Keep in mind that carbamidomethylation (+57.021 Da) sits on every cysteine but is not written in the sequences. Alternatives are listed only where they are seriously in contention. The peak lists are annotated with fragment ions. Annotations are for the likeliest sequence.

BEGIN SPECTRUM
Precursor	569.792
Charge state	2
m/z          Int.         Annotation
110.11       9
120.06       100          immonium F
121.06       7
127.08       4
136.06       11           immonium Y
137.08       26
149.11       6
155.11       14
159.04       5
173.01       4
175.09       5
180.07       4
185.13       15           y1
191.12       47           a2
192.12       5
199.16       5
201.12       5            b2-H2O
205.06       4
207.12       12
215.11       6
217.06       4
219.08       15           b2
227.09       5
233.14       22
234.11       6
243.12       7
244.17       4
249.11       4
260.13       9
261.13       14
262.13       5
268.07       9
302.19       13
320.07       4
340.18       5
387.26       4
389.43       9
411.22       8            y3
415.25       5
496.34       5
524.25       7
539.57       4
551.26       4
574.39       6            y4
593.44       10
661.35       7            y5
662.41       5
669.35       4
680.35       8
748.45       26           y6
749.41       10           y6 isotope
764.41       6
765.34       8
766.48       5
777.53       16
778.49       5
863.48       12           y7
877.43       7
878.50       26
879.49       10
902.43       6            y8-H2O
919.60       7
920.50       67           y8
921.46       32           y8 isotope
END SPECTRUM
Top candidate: AFGDSSYLLR(+10) (prob. 0.99)
Modified residues: a heavy SILAC label on R10
Calculated monoisotopic mass: 1137.5694 Da
Share of listed intensity explained: 49%
Protein match: Zinc finger protein 768 (ZNF768, Q9H5H4)
Position in protein: 353-362
Observed mass: 1137.569 Da
Stretches of unproven order: A1-F2

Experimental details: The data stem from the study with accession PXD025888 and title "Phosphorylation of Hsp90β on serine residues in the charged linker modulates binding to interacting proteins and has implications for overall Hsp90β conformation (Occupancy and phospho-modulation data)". Sample from Homo sapiens. Acquisition was done on Orbitrap Fusion. Fragments were measured at unit resolution, so match them within 0.5 m/z.